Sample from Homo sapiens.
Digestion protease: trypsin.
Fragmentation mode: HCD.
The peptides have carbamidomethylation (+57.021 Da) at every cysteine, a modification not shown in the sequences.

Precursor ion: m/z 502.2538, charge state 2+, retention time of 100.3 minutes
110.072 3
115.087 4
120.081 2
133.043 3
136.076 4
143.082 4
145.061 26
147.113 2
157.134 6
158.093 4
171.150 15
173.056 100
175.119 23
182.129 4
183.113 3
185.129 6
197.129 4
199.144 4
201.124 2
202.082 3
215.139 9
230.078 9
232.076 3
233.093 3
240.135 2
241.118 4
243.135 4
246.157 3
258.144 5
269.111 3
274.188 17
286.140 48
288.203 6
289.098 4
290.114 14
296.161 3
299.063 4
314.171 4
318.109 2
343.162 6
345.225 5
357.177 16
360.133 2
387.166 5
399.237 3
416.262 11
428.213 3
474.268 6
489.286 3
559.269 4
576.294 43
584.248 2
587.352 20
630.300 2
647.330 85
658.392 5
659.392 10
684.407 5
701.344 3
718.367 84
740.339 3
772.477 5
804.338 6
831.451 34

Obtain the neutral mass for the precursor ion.
1002.493 Da, which is the difference m/z − 1.00728 multiplied by 2.

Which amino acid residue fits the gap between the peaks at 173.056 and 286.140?
The gap amounts to 113.084; the matching residue is leucine or isoleucine (L/I) at residue mass 113.084.

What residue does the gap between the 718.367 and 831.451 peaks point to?
The peaks are 113.084 apart, matching leucine or isoleucine (L/I) with residue mass 113.084.

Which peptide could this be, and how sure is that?
* [+43.0058]-ELAACQLR - high, 99%

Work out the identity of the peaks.
y1 +R = 175.119; y2 +L = 288.203; y3 +Q = 416.262; y4 +C = 576.294; y5 +A = 647.330; y6 +A = 718.367; y7 +L = 831.451; b1 +[+43.0058]-E = 173.056; b2 +L = 286.140; b3 +A = 357.177; b4 +A = 428.213; y1-NH3 = 158.093; y3-NH3 = 399.237; y4-NH3 = 559.269; y5-NH3 = 630.300; y6-NH3 = 701.344; a1 = 145.061; a2 = 258.144; int. AA-CO = 115.087; int. AA = 143.082; int. LA-CO = 157.134; int. LA = 185.129; int. AC = 232.076; int. CQ = 289.098; int. ACQ = 360.133; imm(C(cam)) = 133.043

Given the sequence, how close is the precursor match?
Theory gives m/z 502.2531; the error is then +1.4 ppm.

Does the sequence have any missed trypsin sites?
None were missed.

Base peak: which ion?
The signal at m/z 173.056 corresponds to b1, namely the first residue (E), charge 1+.

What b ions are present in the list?
b1, b2, b3 and b4.